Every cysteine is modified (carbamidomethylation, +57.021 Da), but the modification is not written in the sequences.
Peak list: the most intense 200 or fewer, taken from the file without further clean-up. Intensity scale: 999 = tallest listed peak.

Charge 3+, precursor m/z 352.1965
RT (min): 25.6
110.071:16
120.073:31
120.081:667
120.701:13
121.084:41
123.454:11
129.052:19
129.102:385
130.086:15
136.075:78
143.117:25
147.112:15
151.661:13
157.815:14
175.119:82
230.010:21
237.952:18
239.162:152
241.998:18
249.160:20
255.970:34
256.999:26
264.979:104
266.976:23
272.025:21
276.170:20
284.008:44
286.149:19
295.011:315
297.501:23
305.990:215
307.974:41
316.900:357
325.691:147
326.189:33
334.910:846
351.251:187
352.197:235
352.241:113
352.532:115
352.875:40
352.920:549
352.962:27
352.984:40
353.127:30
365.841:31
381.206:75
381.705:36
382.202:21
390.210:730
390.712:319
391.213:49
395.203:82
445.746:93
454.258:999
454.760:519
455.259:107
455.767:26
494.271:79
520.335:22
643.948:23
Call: FKERVGYR (99%)
Formula: C48H75N15O12 | Calculated mass: 1053.5720 Da | Share of listed intensity explained: 53% | Protein match: Uncharacterized protein KIAA1143 (KIAA1143, Q96AT1) | Location: 21-28 | Observed mass: 1053.568 Da | Residues the ladder does not order: G6-Y7
Annotated peaks:
120.08,immonium F
121.08,immonium F+i
136.08,immonium Y
175.12,y1
276.17,b2
286.15,int. ER
325.69,y5^2
352.20,p^3
352.53,p^3+i
381.21,y6-H2O^2
381.71,y6-H2O^2+i
390.21,y6^2
390.71,y6^2+i
391.21,y6^2+2i
395.20,y3
445.75,y7-NH3^2
454.26,y7^2
454.76,y7^2+i
455.26,y7^2+2i
494.27,y4

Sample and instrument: Species sampled: Homo sapiens. Cleaved with trypsin. Dissociation method: HCD.